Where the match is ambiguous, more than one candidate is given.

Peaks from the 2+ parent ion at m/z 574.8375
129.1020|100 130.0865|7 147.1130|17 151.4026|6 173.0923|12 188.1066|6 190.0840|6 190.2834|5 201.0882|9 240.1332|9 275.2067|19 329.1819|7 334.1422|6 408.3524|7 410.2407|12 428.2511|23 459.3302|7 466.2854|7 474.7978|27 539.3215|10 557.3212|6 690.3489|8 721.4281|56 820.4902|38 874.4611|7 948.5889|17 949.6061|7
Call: AEKVFDAIKK
Posterior probability: 0.99
Mods: none
Elemental formula: C53H89N13O15
Monoisotopic mass: 1147.6601 Da
Explained intensity: 89%
Bond coverage: 7 of 9
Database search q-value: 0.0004
Source protein: Trimethylamine methyltransferase (CPZ25_013865, A0A4P9C9U6)
Location: 395-404
Species: Eubacterium maltosivorans
Residues the ladder does not order: F5-D6, A7-I8
Fragment matches: y1 +K = 147.1130, y2 +K = 275.2067, y4 +AI = 459.3302, y6 +FD = 721.4281, y7 +V = 820.4902, y8 +K = 948.5889, y8^2 = 474.7978, y9^2 +E = 539.3215, b2 +AE = 201.0882, b3 +K = 329.1819, b4 +V = 428.2511, b6 +FD = 690.3489, b8 +AI = 874.4611, y1-18 = 129.1020, y1-17 = 130.0865, y5-17 = 557.3212, y8-17^2 = 466.2854, b4-18 = 410.2407, a2 = 173.0923, internal FDA = 334.1422

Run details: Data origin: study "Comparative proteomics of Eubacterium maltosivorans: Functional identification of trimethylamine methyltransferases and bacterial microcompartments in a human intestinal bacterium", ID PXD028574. Source species: Eubacterium maltosivorans. Sample conditions: material: cells; medium: basal medium with 2.5 g/L peptone and 2.5 g/L yeast extract; treatment: betaine; dose: 20 mM; time: late exponential phase. The proteins underwent trypsin digestion. The peptide ions were fragmented by HCD; the mass spectrometer was Orbitrap Exploris 480.